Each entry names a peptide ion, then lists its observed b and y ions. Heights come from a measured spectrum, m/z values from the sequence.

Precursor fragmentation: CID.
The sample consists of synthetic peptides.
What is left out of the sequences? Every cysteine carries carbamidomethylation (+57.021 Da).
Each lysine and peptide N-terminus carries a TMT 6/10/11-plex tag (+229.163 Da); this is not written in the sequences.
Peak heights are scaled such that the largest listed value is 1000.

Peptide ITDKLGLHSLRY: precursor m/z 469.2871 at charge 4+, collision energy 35
[338.182, 438] [y2] [343.254, 27] [b1] [394.724, 41] [y6++]
[423.235, 55] [y7++] [439.273, 384] [y9+++] [446.283, 315] [b8+++]
[451.266, 110] [y3] [458.797, 370] [b4++] [475.294, 41] [b9+++]
[511.298, 14] [y11+++] [512.989, 27] [b10+++] [515.339, 151] [b5++]
[538.298, 671] [y4] [543.850, 849] [b6++] [559.329, 260] [b3]
[565.022, 27] [b11+++] [600.392, 1000] [b7++] [658.406, 41] [y9++]
[675.357, 205] [y5] [845.463, 27] [y7]

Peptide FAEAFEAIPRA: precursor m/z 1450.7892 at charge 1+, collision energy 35
[448.276, 30] [b2] [456.293, 20] [y4] [527.330, 160] [y5]
[577.318, 130] [b3] [648.355, 150] [b4] [656.373, 10] [y6]
[795.424, 180] [b5] [803.441, 60] [y7] [874.478, 410] [y8]
[924.466, 530] [b6] [995.504, 1000] [b7] [1003.521, 20] [y9]
[1074.558, 30] [y10] [1108.588, 640] [b8] [1361.741, 150] [b10]

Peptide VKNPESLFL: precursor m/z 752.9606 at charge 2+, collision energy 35
[279.170, 10] [y2] [329.239, 20] [b1] [449.300, 20] [b4++]
[513.821, 300] [b5++] [557.337, 460] [b6++] [613.879, 1000] [b7++]
[686.497, 90] [b2] [687.413, 860] [b8++] [705.382, 30] [y6]
[800.539, 100] [b3] [1026.635, 30] [b5] [1113.667, 20] [b6]
[1176.683, 40] [y8] [1226.751, 30] [b7]

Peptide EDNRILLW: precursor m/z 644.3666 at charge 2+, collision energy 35
[205.097, 30] [y1] [318.181, 50] [y2] [359.213, 110] [b1]
[372.696, 170] [b4++] [429.238, 90] [b5++] [474.240, 1000] [b2]
[485.780, 410] [b6++] [542.322, 480] [b7++] [588.283, 40] [b3]
[700.450, 30] [y5] [744.384, 20] [b4] [814.493, 950] [y6]
[929.520, 70] [y7] [970.552, 50] [b6] [1083.636, 40] [b7]

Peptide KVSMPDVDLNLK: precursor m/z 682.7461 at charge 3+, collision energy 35
[294.218, 40] [b1++] [343.752, 70] [b2++] [376.276, 260] [y1]
[387.268, 230] [b3++] [452.788, 260] [b4++] [489.360, 230] [y2]
[501.315, 20] [b5++] [523.308, 20] [y7++] [558.828, 1000] [b6++]
[571.835, 80] [y8++] [587.428, 50] [b1] [603.403, 380] [y3]
[608.362, 230] [b7++] [637.355, 20] [y9++] [665.876, 930] [b8++]
[686.497, 20] [b2] [716.487, 380] [y4] [722.418, 350] [b9++]
[730.405, 10] [y11++] [773.529, 40] [b3] [779.439, 480] [b10++]
[831.514, 230] [y5] [835.981, 190] [b11++] [904.569, 180] [b4]
[930.582, 300] [y6] [1045.609, 30] [y7] [1116.649, 30] [b6]
[1142.662, 180] [y8] [1215.717, 20] [b7] [1273.702, 20] [y9]
[1330.744, 30] [b8] [1360.734, 20] [y10]

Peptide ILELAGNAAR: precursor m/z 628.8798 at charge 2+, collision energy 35
[246.156, 20] [y2] [317.193, 20] [y3] [343.254, 460] [b1]
[431.236, 20] [y4] [456.338, 250] [b2] [457.756, 60] [y9++]
[488.258, 170] [y5] [559.295, 220] [y6] [585.381, 630] [b3]
[672.379, 580] [y7] [698.465, 390] [b4] [769.502, 310] [b5]
[801.421, 400] [y8] [826.524, 130] [b6] [914.505, 1000] [y9]
[940.567, 170] [b7] [1011.604, 190] [b8] [1082.641, 210] [b9]

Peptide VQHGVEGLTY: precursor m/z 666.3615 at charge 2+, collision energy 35
[283.129, 80] [y2] [329.239, 20] [b1] [375.727, 130] [b5++]
[440.248, 230] [b6++] [457.297, 60] [b2] [468.759, 1000] [b7++]
[502.246, 20] [y9++] [525.301, 700] [b8++] [575.825, 620] [b9++]
[582.277, 40] [y5] [594.356, 130] [b3] [651.378, 40] [b4]
[738.367, 20] [y7] [750.446, 210] [b5] [875.426, 20] [y8]
[879.489, 130] [b6] [936.510, 60] [b7] [1049.594, 120] [b8]

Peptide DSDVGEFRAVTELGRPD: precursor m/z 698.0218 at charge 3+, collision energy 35
[231.098, 40] [y2] [345.197, 50] [b1] [432.229, 20] [b2]
[444.220, 30] [y4] [547.256, 550] [b3] [557.304, 180] [y5]
[568.283, 90] [b8++] [603.801, 30] [b9++] [630.838, 560] [y11++]
[646.325, 70] [b4] [653.335, 180] [b10++] [686.347, 50] [y6]
[703.346, 60] [b5] [723.870, 20] [y13++] [768.381, 300] [b12++]
[773.405, 1000] [y14++] [787.394, 90] [y7] [824.923, 70] [b13++]
[830.918, 20] [y15++] [832.389, 440] [b6] [853.433, 80] [b14++]
[874.434, 160] [y16++] [886.463, 50] [y8] [931.484, 40] [b15++]
[957.500, 100] [y9] [979.457, 30] [b7] [980.010, 10] [b16++]

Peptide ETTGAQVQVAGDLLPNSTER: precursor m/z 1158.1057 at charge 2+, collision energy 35
[359.213, 60] [b1] [405.209, 10] [y3] [460.260, 70] [b2]
[492.241, 20] [y4] [561.308, 80] [b3] [606.284, 20] [y5]
[618.330, 140] [b4] [689.367, 200] [b5] [703.337, 670] [y6]
[816.421, 250] [y7] [817.425, 520] [b6] [916.494, 340] [b7]
[929.505, 1000] [y8] [1044.552, 460] [b8] [1101.553, 270] [y10]
[1143.621, 180] [b9] [1172.591, 340] [y11] [1214.658, 270] [b10]
[1271.659, 230] [y12] [1386.706, 650] [b12] [1399.718, 210] [y13]
[1498.786, 230] [y14] [1499.790, 320] [b13] [1612.874, 520] [b14]
[1626.845, 70] [y15] [1697.882, 40] [y16] [1754.903, 80] [y17]
[1823.970, 20] [b16] [1855.951, 50] [y18] [1956.999, 70] [y19]

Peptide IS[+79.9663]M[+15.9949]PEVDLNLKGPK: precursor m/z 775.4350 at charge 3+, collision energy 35
[343.254, 20] [b1] [376.276, 30] [y1] [444.308, 20] [y4++]
[473.328, 20] [y2] [500.850, 20] [y5++] [510.253, 10] [b2]
[530.350, 30] [y3] [614.413, 220] [y7++] [657.288, 10] [b3]
[671.927, 20] [y8++] [721.461, 770] [y9++] [754.341, 1000] [b4]
[834.508, 100] [y11++] [887.608, 10] [y4] [897.977, 10] [b11++]
[908.026, 40] [y12++] [1097.479, 30] [b7]